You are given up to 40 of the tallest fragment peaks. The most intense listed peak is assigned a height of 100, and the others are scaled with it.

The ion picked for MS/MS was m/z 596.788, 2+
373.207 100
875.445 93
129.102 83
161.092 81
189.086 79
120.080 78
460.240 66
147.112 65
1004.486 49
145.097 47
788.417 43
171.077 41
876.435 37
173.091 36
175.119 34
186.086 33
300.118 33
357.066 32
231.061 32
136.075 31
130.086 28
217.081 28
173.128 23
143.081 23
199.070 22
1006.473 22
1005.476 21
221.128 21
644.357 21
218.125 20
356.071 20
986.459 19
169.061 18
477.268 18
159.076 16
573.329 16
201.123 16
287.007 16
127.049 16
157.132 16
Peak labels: 147.112: y1, 373.207: y3, 460.240: y4, 573.329: y5, 644.357: y6, 788.417: y8, 875.445: y9, 1004.486: y10, 189.086: b2, 129.102: y1-H2O, 130.086: y1-NH3, 171.077: b2-H2O, 300.118: b3-H2O, 161.092: a2, 159.076: internal-SA, 173.128: internal-LS-CO, 199.070: internal-SE-H2O, 201.123: internal-LS, 217.081: internal-SE
Assignment: TSESGSALSPEK
P(correct): 0.99
Mods: none
Chemical formula: C48H81N13O22
Matched intensity: 60%
Backbone bonds with an ion: 8 of 11
Precursor neutral mass: 1191.561 Da

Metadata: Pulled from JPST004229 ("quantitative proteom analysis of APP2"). Source organism: Arabidopsis thaliana. Proteolysis was carried out with trypsin. Acquisition details: instrument Orbitrap Exploris 480, fragmentation HCD.